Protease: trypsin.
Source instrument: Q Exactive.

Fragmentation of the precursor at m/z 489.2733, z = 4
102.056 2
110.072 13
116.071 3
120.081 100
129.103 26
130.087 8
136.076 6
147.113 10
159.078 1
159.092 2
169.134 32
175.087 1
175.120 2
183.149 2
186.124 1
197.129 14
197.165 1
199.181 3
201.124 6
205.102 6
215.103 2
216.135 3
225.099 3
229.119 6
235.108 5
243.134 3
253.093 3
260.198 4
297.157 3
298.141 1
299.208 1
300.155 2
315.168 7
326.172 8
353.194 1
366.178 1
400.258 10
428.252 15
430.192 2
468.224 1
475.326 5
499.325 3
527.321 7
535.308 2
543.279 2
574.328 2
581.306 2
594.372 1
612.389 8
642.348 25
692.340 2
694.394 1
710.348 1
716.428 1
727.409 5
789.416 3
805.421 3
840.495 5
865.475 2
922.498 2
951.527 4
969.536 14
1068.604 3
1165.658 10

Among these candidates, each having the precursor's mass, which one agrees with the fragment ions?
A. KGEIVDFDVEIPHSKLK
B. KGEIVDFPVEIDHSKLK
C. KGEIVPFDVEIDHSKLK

Choice B, KGEIVDFPVEIDHSKLK. Matched b and y ions by option: 11 for A, 15 for B and 12 for C.

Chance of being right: 99%
Fragment annotation: 120.081 -> Imm-F, 169.134 -> internal-PV-CO, 129.103 -> y1-H2O, 642.348 -> b6, 428.252 -> b4, 197.129 -> internal-PV, 969.536 -> y8, 110.072 -> Imm-H, 147.113 -> y1, 400.258 -> a4, 1165.658 -> y10, 326.172 -> internal-PVE, 612.389 -> y5, 130.087 -> y1-NH3, 315.168 -> b3, 527.321 -> b5, 201.124 -> internal-VE-CO, 229.119 -> internal-VE, 840.495 -> y7, 727.409 -> y6, 475.326 -> y4, 260.198 -> y2, 951.527 -> y8-H2O, 253.093 -> internal-DH, 297.157 -> b3-H2O, 789.416 -> b7, 1068.604 -> y9, 243.134 -> internal-EI, 225.099 -> internal-HS, 499.325 -> a5, 216.135 -> internal-SK, 102.056 -> Imm-E, 300.155 -> internal-GEI, 574.328 -> y10-H2O 2+, 215.103 -> internal-VD, 353.194 -> internal-HSK, 186.124 -> b2, 594.372 -> y5-H2O, 468.224 -> internal-DHSK, 366.178 -> internal-IDH, 298.141 -> b3-NH3